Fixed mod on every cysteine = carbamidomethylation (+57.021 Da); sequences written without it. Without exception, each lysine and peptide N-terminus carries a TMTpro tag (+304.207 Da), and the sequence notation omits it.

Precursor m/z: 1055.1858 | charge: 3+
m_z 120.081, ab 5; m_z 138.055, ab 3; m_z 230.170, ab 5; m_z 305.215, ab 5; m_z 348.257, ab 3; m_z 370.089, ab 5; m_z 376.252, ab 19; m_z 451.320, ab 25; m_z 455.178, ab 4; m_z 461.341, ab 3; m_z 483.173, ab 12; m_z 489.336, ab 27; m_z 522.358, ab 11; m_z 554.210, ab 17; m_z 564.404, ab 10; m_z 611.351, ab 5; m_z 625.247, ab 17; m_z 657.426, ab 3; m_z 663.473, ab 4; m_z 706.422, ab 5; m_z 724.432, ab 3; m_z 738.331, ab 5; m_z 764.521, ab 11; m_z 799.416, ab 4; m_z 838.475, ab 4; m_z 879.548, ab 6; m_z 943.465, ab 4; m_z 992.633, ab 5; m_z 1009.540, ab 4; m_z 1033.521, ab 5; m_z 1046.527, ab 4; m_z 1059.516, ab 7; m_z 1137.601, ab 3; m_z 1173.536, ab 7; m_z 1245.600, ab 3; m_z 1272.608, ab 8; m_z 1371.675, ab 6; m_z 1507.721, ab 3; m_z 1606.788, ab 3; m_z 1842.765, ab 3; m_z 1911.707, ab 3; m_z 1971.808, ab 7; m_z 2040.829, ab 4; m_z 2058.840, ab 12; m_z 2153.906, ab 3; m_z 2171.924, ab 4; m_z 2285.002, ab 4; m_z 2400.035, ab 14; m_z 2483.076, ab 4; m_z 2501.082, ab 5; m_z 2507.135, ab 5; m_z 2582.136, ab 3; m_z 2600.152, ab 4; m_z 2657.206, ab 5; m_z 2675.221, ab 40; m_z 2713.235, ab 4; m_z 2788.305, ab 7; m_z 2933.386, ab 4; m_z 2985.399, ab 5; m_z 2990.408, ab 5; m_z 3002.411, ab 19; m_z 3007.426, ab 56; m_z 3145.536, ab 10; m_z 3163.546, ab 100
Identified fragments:
305.22,whole tag
348.26,a1
376.25,b1
451.32,y1
461.34,a2
489.34,b2
564.40,y2
657.43,b4
663.47,y3
764.52,y4
879.55,y5
992.63,y6
1046.53,b8
1059.52,y15 2+
1842.77,b14
1971.81,b15
2040.83,b16-H2O
2058.84,b16
2153.91,b17-H2O
2171.92,b17
2285.00,b18
2400.04,b19
2483.08,b20-H2O
2501.08,b20
2507.14,y19
2582.14,b21-H2O
2600.15,b21
2657.21,y21-H2O
2675.22,y21
2713.24,b22
2788.31,y22
3163.55,precursor
Top candidate: AIPAGCGDEEEEEEESILDTVLK plus a sodium ion in place of a proton (+21.982 Da), site not determined
Match probability: 0.90
Source protein: Complexin-2 (Cplx2, P84087); Taxon: Rattus norvegicus; Neutral mass: 3162.536 Da

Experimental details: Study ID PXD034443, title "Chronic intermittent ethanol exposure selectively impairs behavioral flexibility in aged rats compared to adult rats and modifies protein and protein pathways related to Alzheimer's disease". Taxonomy: Rattus norvegicus. Conditions of this sample: material: hippocampus; time: young adult (8 weeks old at start); tmt mix: ethanol gavage and water gavage rats; fraction: 14. The peptides come from proteins digested with trypsin. Source instrument: Q Exactive HF.